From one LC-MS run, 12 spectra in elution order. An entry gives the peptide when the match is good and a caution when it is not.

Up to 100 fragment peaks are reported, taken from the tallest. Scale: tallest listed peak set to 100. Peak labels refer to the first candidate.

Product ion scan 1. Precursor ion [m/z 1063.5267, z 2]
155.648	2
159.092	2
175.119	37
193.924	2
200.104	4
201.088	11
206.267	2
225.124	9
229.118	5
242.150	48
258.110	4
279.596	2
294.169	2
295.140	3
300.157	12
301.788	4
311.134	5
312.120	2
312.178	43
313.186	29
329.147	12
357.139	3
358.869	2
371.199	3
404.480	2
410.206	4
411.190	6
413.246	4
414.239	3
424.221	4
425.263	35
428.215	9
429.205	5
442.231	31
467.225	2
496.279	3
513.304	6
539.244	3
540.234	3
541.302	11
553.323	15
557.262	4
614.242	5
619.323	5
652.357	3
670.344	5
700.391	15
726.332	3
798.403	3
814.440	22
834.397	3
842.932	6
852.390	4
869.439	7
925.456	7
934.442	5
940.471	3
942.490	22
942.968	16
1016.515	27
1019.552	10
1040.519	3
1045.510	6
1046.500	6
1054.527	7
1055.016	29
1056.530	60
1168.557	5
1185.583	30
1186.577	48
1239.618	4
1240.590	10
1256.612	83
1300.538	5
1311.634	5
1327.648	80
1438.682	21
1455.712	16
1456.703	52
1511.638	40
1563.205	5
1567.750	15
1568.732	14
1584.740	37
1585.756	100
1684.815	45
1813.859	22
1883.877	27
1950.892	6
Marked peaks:
* 175.119 = y1 +R
* 312.178 = y2 +H
* 425.263 = y3 +L
* 553.323 = y4 +Q
* 700.391 = y5 +F
* 814.440 = y6 +N
* 942.490 = y7 +Q
* 1056.530 = y8 +N
* 1185.583 = y9 +E
* 1256.612 = y10 +A
* 1327.648 = y11 +A
* 1455.712 = y12 +Q
* 1584.740 = y13 +E
* 1883.877 = y16 +AEV
* 242.150 = b2 +LQ
* 313.186 = b3 +A
* 442.231 = b4 +E
* 541.302 = b5 +V
* 670.344 = b6 +E
* 798.403 = b7 +Q
* 869.439 = b8 +A
* 940.471 = b9 +A
* 1311.634 = b12 +ENQ
* 1813.859 = b16
* 294.169 = y2-H2O
* 925.456 = y7-NH3
* 1168.557 = y9-NH3
* 1438.682 = y12-NH3
* 1567.750 = y13-NH3
* 225.124 = b2-NH3
* 424.221 = b4-H2O
* 513.304 = a5
* 1054.527 = prec-NH3++
* 200.104 = internal QA
* 201.088 = internal AE
* 229.118 = internal EV
* 258.110 = internal EQ
* 300.157 = internal AEV
* 311.134 = internal QAE-H2O
* 329.147 = internal QAE
* 428.215 = internal QAEV
* 1186.577 = y9 iso1
* 1456.703 = y12 iso1
* 1585.756 = y13 iso1
Assignment: LQAEVEQAAENQNFQLHR at M+1 - 99%
Bonds covered: 16 of 17
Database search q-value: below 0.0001

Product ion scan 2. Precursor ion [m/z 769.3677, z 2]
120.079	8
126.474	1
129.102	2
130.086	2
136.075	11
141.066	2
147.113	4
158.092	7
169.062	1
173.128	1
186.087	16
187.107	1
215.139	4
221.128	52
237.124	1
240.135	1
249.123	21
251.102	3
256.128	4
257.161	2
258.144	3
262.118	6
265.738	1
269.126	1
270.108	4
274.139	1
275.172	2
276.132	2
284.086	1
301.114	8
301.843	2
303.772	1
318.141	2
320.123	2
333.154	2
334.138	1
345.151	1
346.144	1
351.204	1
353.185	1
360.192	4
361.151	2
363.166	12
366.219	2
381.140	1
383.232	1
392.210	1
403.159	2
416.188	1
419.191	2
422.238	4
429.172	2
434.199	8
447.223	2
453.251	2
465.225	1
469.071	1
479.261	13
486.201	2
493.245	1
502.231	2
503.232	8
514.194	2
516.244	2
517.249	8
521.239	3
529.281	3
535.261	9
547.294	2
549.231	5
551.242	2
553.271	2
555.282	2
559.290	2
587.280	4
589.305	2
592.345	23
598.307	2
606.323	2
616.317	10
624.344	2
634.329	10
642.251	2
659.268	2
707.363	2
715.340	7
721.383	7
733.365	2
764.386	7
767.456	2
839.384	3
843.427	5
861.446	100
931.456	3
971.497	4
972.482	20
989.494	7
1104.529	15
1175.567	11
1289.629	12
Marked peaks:
* 147.113 = y1 +K
* 275.172 = y2 +Q
* 422.238 = y3 +F
* 479.261 = y4 +G
* 592.345 = y5 +L
* 707.363 = y6 +D
* 764.386 = y7 +G
* 861.446 = y8 +P
* 989.494 = y9 +Q
* 1104.529 = y10 +D
* 1175.567 = y11 +A
* 1289.629 = y12 +N
* 249.123 = b2 +TF
* 363.166 = b3 +N
* 434.199 = b4 +A
* 549.231 = b5 +D
* 129.102 = y1-H2O
* 130.086 = y1-NH3
* 257.161 = y2-H2O
* 258.144 = y2-NH3
* 843.427 = y8-H2O
* 971.497 = y9-H2O
* 972.482 = y9-NH3
* 345.151 = b3-H2O
* 346.144 = b3-NH3
* 416.188 = b4-H2O
* 659.268 = b6-H2O
* 221.128 = a2
* 158.092 = internal NA-CO
* 186.087 = internal NA
* 262.118 = internal FN
* 270.108 = internal PGD
* 276.132 = internal FQ
* 301.114 = internal NAD
* 333.154 = internal FNA
* 429.172 = internal NADQ
* 587.280 = internal PGDLGF
* 120.079 = imm. F
Assignment: TFNADQPGDLGFQK - 99%
Precursor mass error: -0.0 ppm
Bonds covered: 12 of 13
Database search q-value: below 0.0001
Specificity: one end was not made by the enzyme

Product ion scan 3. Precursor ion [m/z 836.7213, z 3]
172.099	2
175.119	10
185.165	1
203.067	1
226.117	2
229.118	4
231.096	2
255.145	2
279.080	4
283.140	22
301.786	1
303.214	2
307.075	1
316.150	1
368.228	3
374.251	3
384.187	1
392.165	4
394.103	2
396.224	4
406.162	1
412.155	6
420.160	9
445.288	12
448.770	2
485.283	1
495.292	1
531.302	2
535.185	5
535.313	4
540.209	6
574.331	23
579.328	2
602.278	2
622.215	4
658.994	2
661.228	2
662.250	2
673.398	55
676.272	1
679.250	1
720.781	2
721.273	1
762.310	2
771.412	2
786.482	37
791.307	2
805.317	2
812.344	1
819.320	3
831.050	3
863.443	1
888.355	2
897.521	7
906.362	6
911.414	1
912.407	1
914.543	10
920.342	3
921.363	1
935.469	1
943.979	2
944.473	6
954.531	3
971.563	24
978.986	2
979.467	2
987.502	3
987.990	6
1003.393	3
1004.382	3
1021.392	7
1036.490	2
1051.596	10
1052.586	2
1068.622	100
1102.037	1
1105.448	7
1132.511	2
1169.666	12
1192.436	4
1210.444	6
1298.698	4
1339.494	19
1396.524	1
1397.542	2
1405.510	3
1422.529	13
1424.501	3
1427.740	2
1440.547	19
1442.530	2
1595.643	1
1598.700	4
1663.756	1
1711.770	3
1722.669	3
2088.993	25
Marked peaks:
* 175.119 = y1 +R
* 303.214 = y2 +K
* 374.251 = y3 +A
* 445.288 = y4 +A
* 574.331 = y5 +E
* 673.398 = y6 +V
* 786.482 = y7 +I
* 914.543 = y8 +Q
* 971.563 = y9 +G
* 1068.622 = y10 +P
* 1169.666 = y11 +T
* 1298.698 = y12 +E
* 1427.740 = y13 +E
* 943.979 = y17++
* 987.502 = y18++ +S
* 2088.993 = y19 +D
* 307.075 = b2 +C(+39.99)Y
* 420.160 = b3 +I
* 535.185 = b4 +D
* 622.215 = b5 +S
* 1210.444 = b10
* 1339.494 = b11 +E
* 1440.547 = b12 +T
* 720.781 = b12++
* 1722.669 = b15 +PGQ
* 897.521 = y8-NH3
* 448.770 = y8-H2O++
* 954.531 = y9-NH3
* 1051.596 = y10-NH3
* 935.469 = y17-NH3++
* 978.986 = y18-NH3++
* 1036.490 = y19-NH3++
* 661.228 = b6-H2O
* 1192.436 = b10-H2O
* 1422.529 = b12-H2O
* 279.080 = a2
* 392.165 = a3
* 831.050 = prec-NH3+++
* 203.067 = internal DS
* 229.118 = internal ID
* 231.096 = internal ET
* 283.140 = internal PGQ
* 316.150 = internal IDS
* 384.187 = internal TPGQ
* 396.224 = internal PGQI
* 495.292 = internal PGQIV
Assignment: C(+39.99)YIDSGC(+57.02)NKEETPGQIVEAAKR - 75%

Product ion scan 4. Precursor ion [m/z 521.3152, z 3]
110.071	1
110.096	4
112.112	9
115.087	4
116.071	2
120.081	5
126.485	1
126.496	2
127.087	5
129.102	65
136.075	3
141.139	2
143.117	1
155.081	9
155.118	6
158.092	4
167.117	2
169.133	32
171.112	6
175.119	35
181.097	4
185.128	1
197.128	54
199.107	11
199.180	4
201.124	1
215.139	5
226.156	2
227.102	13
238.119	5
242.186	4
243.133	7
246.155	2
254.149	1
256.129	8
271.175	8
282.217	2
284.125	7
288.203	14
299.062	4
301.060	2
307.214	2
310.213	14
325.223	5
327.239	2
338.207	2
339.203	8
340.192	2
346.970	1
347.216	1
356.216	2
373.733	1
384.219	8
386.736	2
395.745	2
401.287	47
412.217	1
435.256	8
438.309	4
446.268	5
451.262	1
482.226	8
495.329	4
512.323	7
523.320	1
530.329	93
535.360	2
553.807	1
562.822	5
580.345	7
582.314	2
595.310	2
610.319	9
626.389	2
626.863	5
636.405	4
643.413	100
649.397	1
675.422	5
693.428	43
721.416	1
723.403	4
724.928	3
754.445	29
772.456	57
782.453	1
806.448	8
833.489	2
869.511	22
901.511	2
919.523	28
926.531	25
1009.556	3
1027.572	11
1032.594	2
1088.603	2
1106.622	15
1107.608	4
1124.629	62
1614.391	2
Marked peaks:
* 175.119 = y1 +R
* 288.203 = y2 +I
* 401.287 = y3 +L
* 530.329 = y4 +E
* 643.413 = y5 +L
* 772.456 = y6 +E
* 869.511 = y7 +P
* 435.256 = y7++
* 926.531 = y8 +G
* 1027.572 = y9 +T
* 1124.629 = y10 +P
* 562.822 = y10++
* 626.863 = y11++ +K
* 197.128 = b2 +(+26.02)-LG
* 310.213 = b3 +L
* 438.309 = b4 +K
* 535.360 = b5 +P
* 636.405 = b6 +T
* 693.428 = b7 +G
* 347.216 = b7++
* 395.745 = b8++ +P
* 919.523 = b9 +E
* 158.092 = y1-NH3
* 271.175 = y2-NH3
* 512.323 = y4-H2O
* 626.389 = y5-NH3
* 754.445 = y6-H2O
* 1106.622 = y10-H2O
* 1107.608 = y10-NH3
* 553.807 = y10-H2O++
* 675.422 = b7-H2O
* 901.511 = b9-H2O
* 451.262 = b9-H2O++
* 112.112 = a1
* 169.133 = a2
* 282.217 = a3
* 127.087 = internal GP-CO
* 143.117 = internal GL-CO
* 155.081 = internal GP
* 171.112 = internal GL
* 181.097 = internal PT-H2O
* 199.107 = internal PT
* 215.139 = internal EL-CO
* 226.156 = internal KP
* 227.102 = internal PE
* 238.119 = internal PTG-H2O
* 242.186 = internal LK
* 243.133 = internal EL
* 256.129 = internal PTG
* 284.125 = internal GPE
* 338.207 = internal LEL-H2O
* 356.216 = internal LEL
* 482.226 = internal PTGPE
* 582.314 = internal PELEL
* 595.310 = internal PTGPEL
Assignment: (+26.02)-LGLKPTGPELELIR - 90%
Precursor mass error: -0.1 ppm
Bonds covered: 12 of 13
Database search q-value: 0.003

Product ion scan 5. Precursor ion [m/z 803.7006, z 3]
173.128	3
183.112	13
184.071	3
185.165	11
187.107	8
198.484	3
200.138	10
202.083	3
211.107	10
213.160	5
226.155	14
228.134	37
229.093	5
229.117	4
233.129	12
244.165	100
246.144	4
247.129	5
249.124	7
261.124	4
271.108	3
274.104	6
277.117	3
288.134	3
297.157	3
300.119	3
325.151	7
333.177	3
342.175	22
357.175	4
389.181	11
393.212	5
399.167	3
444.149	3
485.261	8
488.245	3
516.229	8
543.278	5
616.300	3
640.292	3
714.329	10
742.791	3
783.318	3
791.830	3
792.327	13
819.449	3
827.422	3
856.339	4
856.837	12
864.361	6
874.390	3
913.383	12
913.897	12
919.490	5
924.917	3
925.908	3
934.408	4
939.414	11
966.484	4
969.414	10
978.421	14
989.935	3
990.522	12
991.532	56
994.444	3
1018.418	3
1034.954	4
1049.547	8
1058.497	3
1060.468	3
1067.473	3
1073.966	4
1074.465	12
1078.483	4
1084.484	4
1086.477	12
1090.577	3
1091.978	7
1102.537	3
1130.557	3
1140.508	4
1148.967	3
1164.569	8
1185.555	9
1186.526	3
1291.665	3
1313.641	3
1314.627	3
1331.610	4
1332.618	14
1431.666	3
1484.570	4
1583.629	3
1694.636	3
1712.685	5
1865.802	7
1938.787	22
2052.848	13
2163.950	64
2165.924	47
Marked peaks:
* 244.165 = y2 +PK
* 543.278 = y5 +PSD
* 714.329 = y7 +GN
* 827.422 = y8 +L
* 1102.537 = y10 +FQ
* 1331.610 = y12 +ND
* 1484.570 = y13 +D(+37.95)
* 742.791 = y13++
* 913.383 = y16++ +VLE
* 228.134 = b2 +LN
* 342.175 = b3 +N
* 1078.483 = b9
* 2165.924 = b19
* 226.155 = y2-H2O
* 640.292 = y6-NH3
* 969.414 = y17-NH3++
* 2163.950 = y19-H2O
* 211.107 = b2-NH3
* 325.151 = b3-NH3
* 1060.468 = b9-H2O
* 200.138 = a2
* 185.165 = internal VL-CO
* 213.160 = internal VL
* 229.093 = internal NN
* 229.117 = internal EV
* 300.119 = internal PSD
* 357.175 = internal NLE
Assignment: LNNLEVLEDNDFQLGNPSDPK + a calcium ion in place of two protons (+37.947 Da) (site open) - 90%

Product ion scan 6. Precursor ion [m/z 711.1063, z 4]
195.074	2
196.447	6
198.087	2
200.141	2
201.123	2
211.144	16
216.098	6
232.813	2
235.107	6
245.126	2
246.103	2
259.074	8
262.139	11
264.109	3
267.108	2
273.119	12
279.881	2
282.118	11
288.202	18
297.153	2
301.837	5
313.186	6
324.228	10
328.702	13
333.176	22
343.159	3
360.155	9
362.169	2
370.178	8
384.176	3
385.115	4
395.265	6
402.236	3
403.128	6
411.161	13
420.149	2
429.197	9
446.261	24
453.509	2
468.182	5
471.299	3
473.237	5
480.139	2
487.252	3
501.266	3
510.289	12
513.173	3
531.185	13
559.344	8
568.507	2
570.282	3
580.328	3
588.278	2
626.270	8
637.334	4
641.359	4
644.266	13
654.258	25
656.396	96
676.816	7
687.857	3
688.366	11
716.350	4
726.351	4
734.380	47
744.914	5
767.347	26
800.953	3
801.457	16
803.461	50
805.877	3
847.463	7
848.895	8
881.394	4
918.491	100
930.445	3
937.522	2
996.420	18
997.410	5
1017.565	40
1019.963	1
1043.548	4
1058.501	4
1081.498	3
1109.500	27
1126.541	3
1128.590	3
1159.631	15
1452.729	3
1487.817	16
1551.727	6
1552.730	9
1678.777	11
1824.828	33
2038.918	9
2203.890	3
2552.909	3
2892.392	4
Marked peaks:
* 262.139 = y2 +DK
* 333.176 = y3 +A
* 446.261 = y4 +I
* 559.344 = y5 +I
* 656.396 = y6 +P
* 328.702 = y6++
* 803.461 = y7 +F
* 402.236 = y7++
* 918.491 = y8 +D
* 1017.565 = y9 +V
* 282.118 = b3 +GSH
* 411.161 = b4 +E
* 468.182 = b5 +G
* 654.258 = b6 +W
* 767.347 = b7 +I
* 384.176 = b7++
* 881.394 = b8 +N
* 996.420 = b9 +D
* 1109.500 = b10 +I
* 676.816 = b12++ +KD
* 726.351 = b13++ +V
* 1552.730 = b14 +T
* 848.895 = b16++ +GS
* 1824.828 = b17 +Q
* 2038.918 = b19 +VD
* 1019.963 = b19++
* 1128.590 = y10-NH3
* 264.109 = b3-H2O
* 1678.777 = b16-H2O
* 626.270 = a6
* 1081.498 = a10
* 198.087 = internal SQ-H2O
* 201.123 = internal VT
* 211.144 = internal PI
* 216.098 = internal SQ
* 245.126 = internal FP
* 267.108 = internal HE
* 273.119 = internal GSQ
* 324.228 = internal PII
* 343.159 = internal IND
* 360.155 = internal DFP
* 362.169 = internal VDF
* 395.265 = internal PIIA
* 471.299 = internal FPII
* 473.237 = internal DFPI
* 510.289 = internal PIIAD
Assignment: GSHEGWINDIKDVTGSQVDFPIIADK - 99%
Precursor mass error: -0.7 ppm
Bonds covered: 20 of 25
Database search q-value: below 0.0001
Specificity: one end was not made by the enzyme

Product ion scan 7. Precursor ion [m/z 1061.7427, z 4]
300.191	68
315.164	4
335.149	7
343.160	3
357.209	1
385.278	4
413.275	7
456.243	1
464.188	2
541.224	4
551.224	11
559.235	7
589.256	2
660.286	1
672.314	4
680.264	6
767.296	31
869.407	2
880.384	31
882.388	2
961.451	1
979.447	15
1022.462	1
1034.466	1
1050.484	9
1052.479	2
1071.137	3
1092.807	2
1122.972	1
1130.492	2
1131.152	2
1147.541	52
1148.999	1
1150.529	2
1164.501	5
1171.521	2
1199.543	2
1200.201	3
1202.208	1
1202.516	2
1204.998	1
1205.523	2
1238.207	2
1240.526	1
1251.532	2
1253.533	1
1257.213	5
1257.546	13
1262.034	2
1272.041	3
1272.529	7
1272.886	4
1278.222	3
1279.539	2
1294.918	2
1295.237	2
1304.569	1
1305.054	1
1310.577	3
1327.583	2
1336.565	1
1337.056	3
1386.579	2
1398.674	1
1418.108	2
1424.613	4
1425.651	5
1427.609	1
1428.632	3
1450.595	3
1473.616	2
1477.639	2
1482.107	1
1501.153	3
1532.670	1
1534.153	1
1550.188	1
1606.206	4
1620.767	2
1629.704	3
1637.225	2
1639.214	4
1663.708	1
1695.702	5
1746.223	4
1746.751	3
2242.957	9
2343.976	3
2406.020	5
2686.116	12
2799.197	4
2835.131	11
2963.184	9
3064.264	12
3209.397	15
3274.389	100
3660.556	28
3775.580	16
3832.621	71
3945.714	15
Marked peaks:
* 335.149 = y2 +C(+57.02)R
* 464.188 = y3 +E
* 551.224 = y4 +S
* 680.264 = y5 +E
* 767.296 = y6 +S
* 880.384 = y7 +L
* 979.447 = y8 +V
* 1050.484 = y9 +A
* 1147.541 = y10 +P
* 2242.957 = y20
* 2406.020 = y21 +Y
* 1272.041 = y22++ +H
* 1336.565 = y23++ +E
* 2835.131 = y24 +Y
* 1418.108 = y24++
* 2963.184 = y25 +Q
* 1482.107 = y25++
* 3064.264 = y26 +T
* 1532.670 = y26++
* 3274.389 = y28 +PL
* 1130.492 = y29+++ +D
* 3660.556 = y32 +GLT
* 300.191 = b3 +SVL
* 413.275 = b4 +I
* 961.451 = y8-H2O
* 1304.569 = y23-CH4SO++
* 1327.583 = y23-H2O++
* 1473.616 = y25-NH3++
* 385.278 = a4
* 1337.056 = y23++ iso1
Assignment: SVLIGNGLTDPLTQYEHYR(+0.98)PM(+15.99)AC(+57.02)GEGGYPAVLSESEC(+57.02)R - 30%; SVLIGN(+0.98)GLTDPLTQYEHYRPM(+15.99)AC(+57.02)GEGGYPAVLSESEC(+57.02)R - 25%

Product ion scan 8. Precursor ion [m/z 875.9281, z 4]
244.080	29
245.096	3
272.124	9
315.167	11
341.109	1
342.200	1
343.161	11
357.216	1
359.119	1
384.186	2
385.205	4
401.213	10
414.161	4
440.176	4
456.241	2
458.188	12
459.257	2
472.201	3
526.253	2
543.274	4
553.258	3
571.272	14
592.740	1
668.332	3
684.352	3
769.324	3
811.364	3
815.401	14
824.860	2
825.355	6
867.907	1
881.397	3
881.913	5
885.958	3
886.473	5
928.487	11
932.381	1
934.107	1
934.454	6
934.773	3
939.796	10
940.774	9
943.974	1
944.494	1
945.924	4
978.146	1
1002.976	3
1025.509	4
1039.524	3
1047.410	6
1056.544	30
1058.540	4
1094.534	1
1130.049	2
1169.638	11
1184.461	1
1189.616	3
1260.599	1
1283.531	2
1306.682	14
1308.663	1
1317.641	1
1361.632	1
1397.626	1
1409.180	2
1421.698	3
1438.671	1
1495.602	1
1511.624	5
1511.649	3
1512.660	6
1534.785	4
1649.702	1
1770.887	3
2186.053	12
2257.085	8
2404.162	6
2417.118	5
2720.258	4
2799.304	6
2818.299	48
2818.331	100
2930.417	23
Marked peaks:
* 401.213 = y3 +PER
* 668.332 = y6 +N(-17.03)AV
* 815.401 = y7 +F
* 928.487 = y8 +L
* 1056.544 = y9 +Q
* 1169.638 = y10 +I
* 1306.682 = y11 +H
* 1421.698 = y12 +D
* 1534.785 = y13 +L
* 885.958 = y15++ +HV
* 2186.053 = y18 +HYD
* 2257.085 = y19 +A
* 2404.162 = y20 +F
* 2720.258 = y23 +SND
* 1409.180 = y24++ +P
* 939.796 = y24+++
* 343.161 = b4
* 458.188 = b5 +D
* 571.272 = b6 +I
* 684.352 = b7 +I
* 2930.417 = b26
* 384.186 = y3-NH3
* 456.241 = y8-NH3++
* 1039.524 = y9-NH3
* 2799.304 = y24-H2O
* 440.176 = b5-H2O
* 553.258 = b6-H2O
* 315.167 = a4
* 543.274 = a6
* 272.124 = internal GVD
* 342.200 = internal DII
* 385.205 = internal GVDI
* 414.161 = internal PSND
Assignment: DAGVDIIPSNDFAHYDHVLDHIQLFN(-17.03)AVPER - 70%

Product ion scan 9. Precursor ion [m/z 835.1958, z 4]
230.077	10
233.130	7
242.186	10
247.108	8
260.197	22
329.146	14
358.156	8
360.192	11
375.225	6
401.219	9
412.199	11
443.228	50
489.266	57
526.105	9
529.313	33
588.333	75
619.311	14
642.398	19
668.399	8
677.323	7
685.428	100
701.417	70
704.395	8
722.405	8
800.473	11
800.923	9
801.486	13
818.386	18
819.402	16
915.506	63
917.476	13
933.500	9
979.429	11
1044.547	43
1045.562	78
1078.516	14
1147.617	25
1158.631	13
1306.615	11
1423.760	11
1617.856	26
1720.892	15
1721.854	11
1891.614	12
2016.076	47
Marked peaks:
* 260.197 = y2 +IK
* 375.225 = y3 +D
* 489.266 = y4 +N
* 588.333 = y5 +V
* 701.417 = y6 +L
* 800.473 = y7 +V
* 915.506 = y8 +D
* 1044.547 = y9 +E
* 1617.856 = y14
* 242.186 = b2 +IK
* 529.313 = b4 +TW
* 642.398 = b5 +L
* 1147.617 = b10
* 800.923 = y14-NH3++
* 230.077 = internal ND
* 329.146 = internal VND
* 360.192 = internal PVY
* 401.219 = internal TWL
* 619.311 = internal PYSSAL
Assignment: IKTWLPYSSALSSGEVPVYTLEDVLVNDIK at M+1 - 90%
Bonds covered: 13 of 29
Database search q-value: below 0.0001

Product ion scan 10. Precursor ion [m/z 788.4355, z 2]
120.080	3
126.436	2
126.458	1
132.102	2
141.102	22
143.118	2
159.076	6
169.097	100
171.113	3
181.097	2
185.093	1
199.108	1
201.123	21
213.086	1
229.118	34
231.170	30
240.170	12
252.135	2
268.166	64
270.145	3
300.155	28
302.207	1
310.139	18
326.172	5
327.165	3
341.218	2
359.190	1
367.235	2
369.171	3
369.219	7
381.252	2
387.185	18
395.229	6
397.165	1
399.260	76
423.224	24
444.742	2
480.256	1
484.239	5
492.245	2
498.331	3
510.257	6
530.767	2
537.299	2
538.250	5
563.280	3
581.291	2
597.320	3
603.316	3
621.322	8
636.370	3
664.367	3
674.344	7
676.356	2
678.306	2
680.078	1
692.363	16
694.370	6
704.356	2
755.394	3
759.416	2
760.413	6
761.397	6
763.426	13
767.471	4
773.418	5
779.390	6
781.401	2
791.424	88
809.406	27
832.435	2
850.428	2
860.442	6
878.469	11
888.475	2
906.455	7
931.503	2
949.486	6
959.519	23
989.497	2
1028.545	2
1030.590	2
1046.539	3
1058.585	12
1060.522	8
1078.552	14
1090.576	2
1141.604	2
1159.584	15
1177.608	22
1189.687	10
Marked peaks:
* 132.102 = y1 +L
* 231.170 = y2 +V
* 302.207 = y3 +A
* 399.260 = y4 +P
* 498.331 = y5 +V
* 767.471 = y8 +PTA
* 1189.687 = y12
* 229.118 = b2 +DL
* 300.155 = b3 +A
* 387.185 = b4 +S
* 484.239 = b5 +P
* 581.291 = b6 +P
* 809.406 = b8 +DL
* 906.455 = b9 +P
* 1177.608 = b12 +TAV
* 381.252 = y4-H2O
* 563.280 = b6-H2O
* 678.306 = b7-H2O
* 989.497 = b10-H2O
* 1060.522 = b11-H2O
* 201.123 = a2
* 359.190 = a4
* 252.135 = internal PTA-H2O
* 268.166 = internal AVP
* 270.145 = internal PTA
* 310.139 = internal PPD
* 326.172 = internal PDL
* 367.235 = internal VPAV
* 423.224 = internal PPDL
* 537.299 = internal PTAVPA
* 621.322 = internal PPDLPT
Assignment: DLASPPDLPTAVPAVL - 98%
Precursor mass error: +0.6 ppm
Bonds covered: 12 of 15
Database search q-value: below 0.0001
Specificity: one end was not made by the enzyme

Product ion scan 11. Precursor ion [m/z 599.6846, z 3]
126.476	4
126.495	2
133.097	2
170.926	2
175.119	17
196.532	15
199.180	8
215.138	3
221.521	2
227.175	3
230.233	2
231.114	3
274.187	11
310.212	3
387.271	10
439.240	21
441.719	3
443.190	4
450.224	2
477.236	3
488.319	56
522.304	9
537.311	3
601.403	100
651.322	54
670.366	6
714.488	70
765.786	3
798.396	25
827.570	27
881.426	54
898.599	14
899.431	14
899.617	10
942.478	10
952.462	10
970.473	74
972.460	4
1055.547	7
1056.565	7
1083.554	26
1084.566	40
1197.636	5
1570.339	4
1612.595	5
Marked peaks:
* 175.119 = y1 +R
* 274.187 = y2 +V
* 387.271 = y3 +L
* 488.319 = y4 +T
* 601.403 = y5 +L
* 714.488 = y6 +I
* 827.570 = y7 +L
* 898.599 = y8 +A
* 439.240 = b4
* 651.322 = b6 +PD
* 798.396 = b7 +F
* 899.431 = b8 +T
* 450.224 = b8++
* 970.473 = b9 +A
* 1083.554 = b10 +L
* 881.426 = b8-H2O
* 952.462 = b9-H2O
* 942.478 = a9
* 199.180 = internal LI-CO
* 215.138 = internal LT
* 227.175 = internal LI
Assignment: (+26.02)-RGQAPDFTALILTLVR - 60%

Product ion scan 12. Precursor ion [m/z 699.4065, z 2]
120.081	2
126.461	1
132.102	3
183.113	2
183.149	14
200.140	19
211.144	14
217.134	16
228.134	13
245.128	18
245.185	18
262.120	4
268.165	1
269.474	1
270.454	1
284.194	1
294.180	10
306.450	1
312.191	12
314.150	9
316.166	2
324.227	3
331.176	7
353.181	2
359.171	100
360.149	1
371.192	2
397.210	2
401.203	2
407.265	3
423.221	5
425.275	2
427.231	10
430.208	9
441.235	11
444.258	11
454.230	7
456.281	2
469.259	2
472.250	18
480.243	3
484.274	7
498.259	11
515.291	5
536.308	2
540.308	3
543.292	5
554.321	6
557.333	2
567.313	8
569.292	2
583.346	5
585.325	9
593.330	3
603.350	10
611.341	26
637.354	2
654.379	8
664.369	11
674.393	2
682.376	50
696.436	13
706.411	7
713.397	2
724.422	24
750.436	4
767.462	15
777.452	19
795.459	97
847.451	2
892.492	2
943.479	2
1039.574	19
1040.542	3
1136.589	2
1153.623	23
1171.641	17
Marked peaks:
* 132.102 = y1 +L
* 245.185 = y2 +I
* 603.350 = y5 +PFN
* 674.393 = y6 +A
* 211.144 = b2 +LP
* 324.227 = b3 +I
* 425.275 = b4 +T
* 554.321 = b5 +E
* 611.341 = b6 +G
* 724.422 = b7 +L
* 795.459 = b8 +A
* 1039.574 = b10 +PF
* 1153.623 = b11 +N
* 407.265 = b4-H2O
* 536.308 = b5-H2O
* 593.330 = b6-H2O
* 706.411 = b7-H2O
* 777.452 = b8-H2O
* 1136.589 = b11-NH3
* 183.149 = a2
* 583.346 = a6
* 767.462 = a8
* 294.180 = internal PIT-H2O
* 312.191 = internal PIT
* 316.166 = internal APF
* 359.171 = internal PFN
* 371.192 = internal EGLA
* 401.203 = internal ITEG
* 430.208 = internal APFN
* 441.235 = internal PITE
* 498.259 = internal PITEG
* 120.081 = imm. F
Assignment: LPITEGLAPFNIL - 99%
Precursor mass error: +1.3 ppm
Bonds covered: 10 of 12
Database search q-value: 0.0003
Specificity: one end was not made by the enzyme

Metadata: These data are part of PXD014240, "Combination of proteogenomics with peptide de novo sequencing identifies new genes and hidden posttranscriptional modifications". The analysed material came from Sordaria macrospora. Experimental condition: strain: R19027 (wild type); genotype: wild type; genome: PRJNA391581; material: mycelium; time: 7 days; medium: BMM liquid medium; method: trypsin digestion, pH 8. The protease here was trypsin.